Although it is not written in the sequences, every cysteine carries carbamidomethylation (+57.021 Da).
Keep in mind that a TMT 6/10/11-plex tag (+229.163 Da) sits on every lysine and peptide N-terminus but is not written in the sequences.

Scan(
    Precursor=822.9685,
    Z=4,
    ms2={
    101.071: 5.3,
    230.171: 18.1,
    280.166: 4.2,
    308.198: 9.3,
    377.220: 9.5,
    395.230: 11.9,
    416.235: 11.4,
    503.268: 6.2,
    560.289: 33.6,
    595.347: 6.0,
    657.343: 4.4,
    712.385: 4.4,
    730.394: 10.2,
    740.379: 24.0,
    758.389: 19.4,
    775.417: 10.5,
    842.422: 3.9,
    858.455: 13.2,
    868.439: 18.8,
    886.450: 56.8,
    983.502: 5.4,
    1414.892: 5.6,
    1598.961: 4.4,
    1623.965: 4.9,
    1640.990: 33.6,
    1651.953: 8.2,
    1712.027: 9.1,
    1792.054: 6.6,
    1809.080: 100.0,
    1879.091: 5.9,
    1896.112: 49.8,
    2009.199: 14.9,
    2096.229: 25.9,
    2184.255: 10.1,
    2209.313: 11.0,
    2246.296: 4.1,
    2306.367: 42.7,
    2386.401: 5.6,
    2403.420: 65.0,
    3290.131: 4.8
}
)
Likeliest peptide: ADSGPTQPPLSLSPAPETKRPGQAAK (prob. 99%)
Modified residues: only the fixed ones; Elemental formula: C136[13C]12H245N36[15N]3O44; Monoisotopic mass: 3287.8446 Da; Precursor mass error: +0.1 ppm; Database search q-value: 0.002; Source protein: Protein transport protein Sec16A (SEC16A, O15027)
Fragment assignments:
1809.080	y13
2403.420	y19
886.450	b7
1896.112	y14
2306.367	y18
560.289	b4
1640.990	y11
2096.229	y16
740.379	b6-H2O
758.389	b6
868.439	b7-H2O
230.171	whole tag
2009.199	y15
858.455	a7
395.230	int(PPLS)
416.235	b2
2209.313	y17
730.394	a6
308.198	int(PPL)
1712.027	y12
1792.054	y13-NH3
503.268	b3
595.347	int(PPLSLS)
1879.091	y14-NH3
1414.892	y9
2386.401	y19-NH3
983.502	b8
101.071	immonium Q
1623.965	y11-NH3
657.343	b5

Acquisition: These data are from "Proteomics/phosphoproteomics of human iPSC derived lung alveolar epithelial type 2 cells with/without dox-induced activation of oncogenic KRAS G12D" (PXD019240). Organism(s): Homo sapiens. Recorded for this sample: strain: iPSC line with NKX2-1 GFP and SFTPC tdTomato reporters; material: iPSC-derived alveolar epithelial type 2 cells; genotype: doxycycline-inducible KRAS G12D in AAVS1; extract: whole proteome; tmt mix: doxycycline vs vehicle. Digestion: trypsin. Instrument for these spectra: Q Exactive HF-X. Peaks come from MaxQuant's processed lists, in which most multiply charged fragments are given as 1+.